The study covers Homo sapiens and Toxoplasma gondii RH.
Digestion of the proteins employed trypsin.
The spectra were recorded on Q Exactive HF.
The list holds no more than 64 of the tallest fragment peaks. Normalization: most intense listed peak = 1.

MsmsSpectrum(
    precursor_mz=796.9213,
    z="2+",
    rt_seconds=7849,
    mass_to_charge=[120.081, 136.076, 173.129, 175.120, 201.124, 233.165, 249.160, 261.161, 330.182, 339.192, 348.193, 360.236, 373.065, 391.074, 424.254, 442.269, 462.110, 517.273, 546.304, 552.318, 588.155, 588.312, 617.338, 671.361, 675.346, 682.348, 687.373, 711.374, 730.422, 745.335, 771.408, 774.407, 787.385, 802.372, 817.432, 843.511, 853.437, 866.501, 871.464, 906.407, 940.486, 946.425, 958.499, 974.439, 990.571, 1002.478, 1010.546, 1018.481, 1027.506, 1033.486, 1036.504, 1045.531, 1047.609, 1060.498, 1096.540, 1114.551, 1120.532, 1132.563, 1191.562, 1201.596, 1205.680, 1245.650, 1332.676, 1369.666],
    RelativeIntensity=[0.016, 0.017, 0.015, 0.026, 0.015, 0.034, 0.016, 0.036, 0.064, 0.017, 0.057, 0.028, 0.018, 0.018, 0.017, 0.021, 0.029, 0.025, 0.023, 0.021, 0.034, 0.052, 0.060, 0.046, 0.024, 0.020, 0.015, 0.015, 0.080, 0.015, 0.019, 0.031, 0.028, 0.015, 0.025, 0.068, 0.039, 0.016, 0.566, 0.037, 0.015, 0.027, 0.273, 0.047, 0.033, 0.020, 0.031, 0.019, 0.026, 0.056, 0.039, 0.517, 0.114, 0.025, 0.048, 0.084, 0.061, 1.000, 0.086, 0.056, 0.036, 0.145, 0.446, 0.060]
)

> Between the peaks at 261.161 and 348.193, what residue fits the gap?
The match is serine (S): gap 87.032, residue mass 87.032.

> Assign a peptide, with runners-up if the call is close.
LFSISSSPSVALNDR
Confidence: near certain

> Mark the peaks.
120.081 immonium F | 173.129 int. SI-CO | 175.120 y1 | 201.124 int. SI | 233.165 a2 | 261.161 b2 | 330.182 b3-H2O | 348.193 b3 | 517.273 y4 | 588.312 y5 | 774.407 y7 | 871.464 y8 | 940.486 y9-H2O | 958.499 y9 | 1045.531 y10 | 1114.551 y11-H2O | 1132.563 y11 | 1245.650 y12 | 1332.676 y13

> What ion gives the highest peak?
The signal at m/z 1132.563 is annotated y11: the last 11 residues (SSSPSVALNDR), charge 1+.

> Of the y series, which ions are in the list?
y1, y4, y5, y7, y8, y9, y10, y11, y12 and y13.

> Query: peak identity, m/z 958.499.
The ion at m/z 958.499 is y9, corresponding to the last 9 residues (SPSVALNDR), charge 1+.